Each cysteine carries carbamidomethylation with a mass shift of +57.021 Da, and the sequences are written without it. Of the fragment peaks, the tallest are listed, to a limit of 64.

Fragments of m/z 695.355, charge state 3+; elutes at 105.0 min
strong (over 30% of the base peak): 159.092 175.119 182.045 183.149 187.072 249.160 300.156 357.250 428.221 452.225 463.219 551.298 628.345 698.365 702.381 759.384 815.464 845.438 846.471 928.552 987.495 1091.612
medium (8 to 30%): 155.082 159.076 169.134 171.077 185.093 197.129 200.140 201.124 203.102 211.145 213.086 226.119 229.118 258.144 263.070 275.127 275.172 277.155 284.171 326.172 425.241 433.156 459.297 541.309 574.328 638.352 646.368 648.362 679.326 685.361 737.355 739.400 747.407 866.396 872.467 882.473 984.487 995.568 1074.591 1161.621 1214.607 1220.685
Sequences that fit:
1) VPLDVNTMNIDLMSISGHK, confident, 99%
Modified residues: none
Elemental formula: C89H150N24O29S2
Matched intensity: 20%
Source protein: cysteine desulfurase (A0A8R2R6B3)
Ion assignments: 284.171: y2, 541.309: y5, 628.345: y6, 759.384: y7, 872.467: y8, 987.495: y9, 197.129: b2, 425.241: b4, 638.352: b6, 739.400: b7, 984.487: b9, 169.134: a2, 258.144: ISG internal, 326.172: PLD internal
Probable second peptide in the scan: DALYLIQDAIQK (2+, m/z 695.88): 187.072: b2, 275.172: y2, 300.156: b3, 459.297: y4, 463.219: b4, 702.381: y6, 815.464: y7, 928.552: y8, 1091.612: y9

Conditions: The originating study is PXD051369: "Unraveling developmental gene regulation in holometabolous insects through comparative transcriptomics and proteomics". The sample material stems from Bombyx mori. The sample: material: whole animal; time: egg, freshly laid (white); stage: egg. Digestion of the proteins employed trypsin. Fragmentation by HCD; spectra measured on Orbitrap Exploris 480.